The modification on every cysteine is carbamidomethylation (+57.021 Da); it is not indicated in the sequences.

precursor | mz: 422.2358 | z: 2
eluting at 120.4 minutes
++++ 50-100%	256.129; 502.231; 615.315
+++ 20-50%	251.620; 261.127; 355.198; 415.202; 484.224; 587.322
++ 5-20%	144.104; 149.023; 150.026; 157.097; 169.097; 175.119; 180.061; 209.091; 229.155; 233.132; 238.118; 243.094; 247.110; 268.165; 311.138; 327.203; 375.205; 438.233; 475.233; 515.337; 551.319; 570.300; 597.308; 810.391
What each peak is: 229.16 [y2] | 256.13 [b3] | 355.20 [b4] | 502.23 [b5] | 615.32 [b6] | 238.12 [b3-H2O] | 438.23 [b5-CH4SO] | 484.22 [b5-H2O] | 551.32 [b6-CH4SO] | 597.31 [b6-H2O] | 157.10 [a2] | 327.20 [a4] | 587.32 [a6] | 169.10 [internal PA] | 233.13 [internal M(ox)L-CO] | 247.11 [internal VM(ox)] | 261.13 [internal M(ox)L] | 268.17 [internal PAV] | 415.20 [internal PAVM(ox)]
Likeliest peptide: SPAVM(ox)LLP
Estimated probability: 98%
Also possible: none close
Molecular formula: C38H66N8O11S
Calculated monoisotopic mass: 842.4572 Da
Error: -0.2 ppm
Cleavages seen: 4 of 7
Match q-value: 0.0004
Protein: PA14 domain-containing protein (Bd3184, Q6MIH4)
Protein's organism: Bdellovibrio bacteriovorus
Neutral mass: 842.457 Da
Order not shown by the fragments: S1-A3, L7-P8

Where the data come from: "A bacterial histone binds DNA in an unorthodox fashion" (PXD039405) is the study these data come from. The sample: organism: Bdellovibrio bacteriovorus; material: cells; extract: whole cell extract; method: Q Exactive, HCD, 120 min gradient. Protein digestion was performed with trypsin. These are HCD spectra.